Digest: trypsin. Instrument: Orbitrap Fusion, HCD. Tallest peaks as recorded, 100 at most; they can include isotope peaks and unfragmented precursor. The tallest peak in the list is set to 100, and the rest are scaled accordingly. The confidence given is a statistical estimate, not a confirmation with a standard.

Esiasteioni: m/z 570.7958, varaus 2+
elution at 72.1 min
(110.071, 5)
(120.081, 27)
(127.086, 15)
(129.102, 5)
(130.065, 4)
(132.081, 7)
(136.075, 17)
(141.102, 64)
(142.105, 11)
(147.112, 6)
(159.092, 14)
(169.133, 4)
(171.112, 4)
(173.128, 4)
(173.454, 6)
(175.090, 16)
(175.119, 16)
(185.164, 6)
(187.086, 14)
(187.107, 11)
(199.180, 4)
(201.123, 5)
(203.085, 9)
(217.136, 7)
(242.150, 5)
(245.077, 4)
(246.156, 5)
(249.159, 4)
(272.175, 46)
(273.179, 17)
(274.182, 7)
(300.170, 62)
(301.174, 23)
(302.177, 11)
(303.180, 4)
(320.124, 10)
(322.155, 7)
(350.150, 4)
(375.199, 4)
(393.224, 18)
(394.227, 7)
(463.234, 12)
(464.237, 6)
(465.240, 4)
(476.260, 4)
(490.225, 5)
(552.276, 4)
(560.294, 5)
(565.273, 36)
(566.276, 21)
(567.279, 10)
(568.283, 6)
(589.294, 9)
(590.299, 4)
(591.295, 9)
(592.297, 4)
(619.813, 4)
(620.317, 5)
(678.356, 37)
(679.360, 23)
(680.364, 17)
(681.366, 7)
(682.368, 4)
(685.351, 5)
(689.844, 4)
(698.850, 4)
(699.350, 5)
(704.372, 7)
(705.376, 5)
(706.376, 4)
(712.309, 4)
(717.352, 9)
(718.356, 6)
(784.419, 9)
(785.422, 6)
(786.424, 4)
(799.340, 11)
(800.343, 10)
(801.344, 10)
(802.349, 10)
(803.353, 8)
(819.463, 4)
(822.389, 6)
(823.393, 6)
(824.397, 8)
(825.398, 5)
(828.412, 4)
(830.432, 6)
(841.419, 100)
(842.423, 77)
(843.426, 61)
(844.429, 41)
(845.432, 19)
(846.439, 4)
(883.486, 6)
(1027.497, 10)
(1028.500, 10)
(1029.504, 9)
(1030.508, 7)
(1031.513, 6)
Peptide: IWYLGDAFR, probability 0.99
Calculated mass: 1139.5764 Da
Explained intensity: 61%
Cleavages seen: 6 of 8
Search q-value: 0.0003
Observed mass: 1139.577 Da
Order not shown by the fragments: G5-D6, A7-F8
Peak labels:
m/z 120.081: immonium F
m/z 136.075: immonium Y
m/z 159.092: immonium W
m/z 171.112: int LG
m/z 175.119: y1
m/z 272.175: a2
m/z 273.179: a2 isotope
m/z 274.182: a2 2nd isotope
m/z 300.170: b2
m/z 301.174: b2 isotope
m/z 322.155: int WY-28
m/z 350.150: int WY
m/z 393.224: y3
m/z 394.227: y3 isotope
m/z 463.234: b3
m/z 464.237: b3 isotope
m/z 565.273: y5
m/z 566.276: y5 isotope
m/z 567.279: y5 2nd isotope
m/z 568.283: y5 3rd isotope
m/z 678.356: y6
m/z 679.360: y6 isotope
m/z 680.364: y6 2nd isotope
m/z 681.366: y6 3rd isotope
m/z 824.397: y7-17
m/z 825.398: y7-17 isotope
m/z 841.419: y7
m/z 842.423: y7 isotope
m/z 843.426: y7 2nd isotope
m/z 844.429: y7 3rd isotope
m/z 1027.497: y8
m/z 1028.500: y8 isotope
m/z 1029.504: y8 2nd isotope
m/z 1030.508: y8 3rd isotope